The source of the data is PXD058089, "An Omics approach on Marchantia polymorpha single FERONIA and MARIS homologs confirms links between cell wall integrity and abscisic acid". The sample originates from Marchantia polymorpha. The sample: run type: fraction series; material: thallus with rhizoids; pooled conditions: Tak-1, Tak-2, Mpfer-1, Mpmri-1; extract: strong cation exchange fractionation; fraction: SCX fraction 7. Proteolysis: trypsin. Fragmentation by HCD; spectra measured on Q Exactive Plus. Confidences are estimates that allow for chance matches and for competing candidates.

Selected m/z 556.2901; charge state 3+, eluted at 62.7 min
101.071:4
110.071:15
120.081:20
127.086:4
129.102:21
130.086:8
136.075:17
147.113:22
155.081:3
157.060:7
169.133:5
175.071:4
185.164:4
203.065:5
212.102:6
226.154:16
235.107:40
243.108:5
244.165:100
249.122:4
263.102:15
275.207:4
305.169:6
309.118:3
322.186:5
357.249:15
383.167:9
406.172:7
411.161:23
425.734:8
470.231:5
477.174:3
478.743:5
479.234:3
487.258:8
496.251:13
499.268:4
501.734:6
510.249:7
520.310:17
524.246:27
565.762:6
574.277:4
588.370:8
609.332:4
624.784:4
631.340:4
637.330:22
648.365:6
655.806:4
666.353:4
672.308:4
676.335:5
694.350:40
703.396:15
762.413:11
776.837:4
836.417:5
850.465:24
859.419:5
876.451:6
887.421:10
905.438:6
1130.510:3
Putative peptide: SDAHLLGPNNQYLPK
Conf.: 0.99
Error: +0.6 ppm
Intensity explained: 70%
Bonds covered: 12 of 14
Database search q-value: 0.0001
From protein: TOG domain-containing protein (AXG93_1440s1130, A0A176W1X6)
Residues: 1042-1056
Protein's organism: Marchantia polymorpha
Neutral mass: 1665.848 Da
Order not fixed by the main ion series: S1-D2, A3-H4
Fragment annotation:
y1	147.113
y2	244.165
y3	357.249
y4	520.310
y5	648.365
y6	762.413
y7	876.451
y8++	487.258
b2	203.065
b4	411.161
b5	524.246
b6	637.330
b7	694.350
b9	905.438
b10++	510.249
b11++	574.277
b12++	655.806
y1-H2O	129.102
y1-NH3	130.086
y2-H2O	226.154
y5-NH3	631.340
y8-NH3++	478.743
b7-H2O	676.335
b10-NH3++	501.734
b11-NH3	1130.510
b11-NH3++	565.762
a2	175.071
a4	383.167
a5	496.251
a6	609.332
a7	666.353
int GP-CO	127.086
int GP	155.081
int PN	212.102
int NQ	243.108
int AHL	322.186
int NQY	406.172
Q immonium	101.071
H immonium	110.071
Y immonium	136.075